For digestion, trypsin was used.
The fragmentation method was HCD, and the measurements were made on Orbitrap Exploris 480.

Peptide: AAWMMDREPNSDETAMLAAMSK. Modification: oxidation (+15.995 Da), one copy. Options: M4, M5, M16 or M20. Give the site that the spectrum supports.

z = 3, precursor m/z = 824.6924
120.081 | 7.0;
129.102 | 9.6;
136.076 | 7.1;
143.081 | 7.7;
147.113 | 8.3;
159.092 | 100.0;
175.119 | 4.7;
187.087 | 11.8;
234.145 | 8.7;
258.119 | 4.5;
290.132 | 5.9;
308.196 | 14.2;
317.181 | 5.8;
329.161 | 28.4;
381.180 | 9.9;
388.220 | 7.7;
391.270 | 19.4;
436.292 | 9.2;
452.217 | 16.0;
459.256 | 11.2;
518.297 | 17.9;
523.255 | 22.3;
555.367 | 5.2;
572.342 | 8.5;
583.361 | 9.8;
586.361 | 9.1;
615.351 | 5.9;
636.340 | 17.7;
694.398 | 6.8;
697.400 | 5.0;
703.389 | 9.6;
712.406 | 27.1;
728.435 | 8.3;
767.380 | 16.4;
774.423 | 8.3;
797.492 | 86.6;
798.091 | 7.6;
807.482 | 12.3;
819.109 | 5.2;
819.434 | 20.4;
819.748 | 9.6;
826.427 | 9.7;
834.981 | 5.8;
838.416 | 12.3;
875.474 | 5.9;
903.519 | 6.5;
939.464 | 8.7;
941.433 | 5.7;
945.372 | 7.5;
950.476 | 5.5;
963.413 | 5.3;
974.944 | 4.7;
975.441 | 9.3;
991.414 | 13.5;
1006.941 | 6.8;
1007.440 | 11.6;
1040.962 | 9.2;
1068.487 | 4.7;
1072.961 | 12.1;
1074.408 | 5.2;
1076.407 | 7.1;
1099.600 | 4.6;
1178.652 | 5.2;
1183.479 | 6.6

Modification site M20, peptide AAWMMDREPNSDETAMLAAM(+15.99)SK. On the basis of y4 at 452.217, y5 at 523.255 and y6 at 636.340, the site that fits is M20, not M16. y5 at 523.255, y6 at 636.340 and y7 at 767.380 can be explained by M20 but not by M5. y5 at 523.255, y6 at 636.340 and y7 at 767.380 can be explained by M20 but not by M4.

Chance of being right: 0.99
Assigned peaks:
ion	m/z
y1	147.113
y2	234.145
y3	381.180
y4	452.217
y5	523.255
y6	636.340
y7	767.380
y8	838.416
y9	939.464
y18^2	1006.941
b2	143.081
b3	329.161
b8	991.414
y1-18	129.102
y3-64	317.181
y4-64	388.220
y5-64	459.256
y6-64	572.342
y8-64	774.423
y18-64^2	974.944
a8	963.413
imm W	159.092
y18-64^2 isotope	975.441
y18^2 isotope	1007.440